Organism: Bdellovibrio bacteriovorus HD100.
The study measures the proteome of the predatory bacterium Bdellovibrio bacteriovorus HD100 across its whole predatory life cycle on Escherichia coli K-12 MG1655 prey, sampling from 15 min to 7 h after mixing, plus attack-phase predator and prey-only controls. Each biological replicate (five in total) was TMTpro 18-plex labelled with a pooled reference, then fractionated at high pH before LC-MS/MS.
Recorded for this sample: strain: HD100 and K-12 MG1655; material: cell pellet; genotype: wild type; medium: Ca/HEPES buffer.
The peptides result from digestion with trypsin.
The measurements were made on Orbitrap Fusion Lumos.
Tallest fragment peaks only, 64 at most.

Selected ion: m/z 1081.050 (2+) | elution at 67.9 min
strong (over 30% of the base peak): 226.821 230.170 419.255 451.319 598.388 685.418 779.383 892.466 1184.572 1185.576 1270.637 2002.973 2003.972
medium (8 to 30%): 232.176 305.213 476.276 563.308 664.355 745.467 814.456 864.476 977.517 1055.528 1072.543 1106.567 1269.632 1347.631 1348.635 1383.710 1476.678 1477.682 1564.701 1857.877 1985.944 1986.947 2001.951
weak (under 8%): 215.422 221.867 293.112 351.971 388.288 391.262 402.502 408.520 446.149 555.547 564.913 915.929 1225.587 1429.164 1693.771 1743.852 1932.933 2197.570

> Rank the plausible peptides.
(+304.21)-NGSTDIYEYESFK(+304.21) (high, 99%)

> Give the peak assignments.
451.32 = y1, 598.39 = y2, 685.42 = y3, 814.46 = y4, 977.52 = y5, 1106.57 = y6, 1269.63 = y7, 419.26 = b1, 476.28 = b2, 563.31 = b3, 664.36 = b4, 779.38 = b5, 892.47 = b6, 1055.53 = b7, 1184.57 = b8, 1347.63 = b9, 1476.68 = b10, 391.26 = a1, 864.48 = a6, 1072.54 = precursor-NH3^2+, 293.11 = int. YE, 305.21 = tag ion, 1185.58 = b8 M+1, 1270.64 = y7 M+1

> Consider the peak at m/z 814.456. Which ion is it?
The peak at m/z 814.456 comes from y4, that is, the last 4 residues (ESFK), charge 1+.